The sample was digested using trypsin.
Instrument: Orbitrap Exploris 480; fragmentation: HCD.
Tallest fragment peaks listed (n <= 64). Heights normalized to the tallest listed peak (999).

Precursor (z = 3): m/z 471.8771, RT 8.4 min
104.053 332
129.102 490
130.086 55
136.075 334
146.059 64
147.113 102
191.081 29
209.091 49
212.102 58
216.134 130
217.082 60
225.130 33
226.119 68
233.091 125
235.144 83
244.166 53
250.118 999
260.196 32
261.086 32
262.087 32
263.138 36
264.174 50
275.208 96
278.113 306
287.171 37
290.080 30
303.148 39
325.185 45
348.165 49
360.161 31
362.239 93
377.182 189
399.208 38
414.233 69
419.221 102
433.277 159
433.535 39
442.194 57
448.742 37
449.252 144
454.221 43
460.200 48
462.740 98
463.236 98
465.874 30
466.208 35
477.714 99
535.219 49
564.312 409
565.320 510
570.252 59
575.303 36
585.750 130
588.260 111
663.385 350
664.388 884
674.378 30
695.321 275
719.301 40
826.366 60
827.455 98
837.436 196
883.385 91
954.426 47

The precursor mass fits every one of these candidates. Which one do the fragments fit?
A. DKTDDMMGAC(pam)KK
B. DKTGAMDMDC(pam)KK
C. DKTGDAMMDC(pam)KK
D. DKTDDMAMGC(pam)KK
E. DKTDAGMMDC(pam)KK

E, that is, DKTDAGMMDC(pam)KK. b and y ions matched: 9 for A, 10 for B, 12 for C, 9 for D and 16 for E.

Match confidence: strong, 90%
Interpreted peaks: 129.10 [y1-H2O]; 104.05 [immonium M]; 695.32 [y5]; 449.25 [y3]; 216.13 [a2]; 585.75 [y10++]; 588.26 [b6]; 147.11 [y1]; 477.71 [y8++]; 275.21 [y2]; 883.39 [y7]; 226.12 [b2-H2O]; 826.37 [y6]; 570.25 [b6-H2O]; 442.19 [y7++]; 130.09 [y1-NH3]; 535.22 [y9++]; 348.17 [y5++]; 460.20 [b4]; 954.43 [y8]; 719.30 [b7]; 433.54 [y11+++]; 466.21 [prec-NH3+++]; 225.13 [y3++]; 465.87 [prec-H2O+++]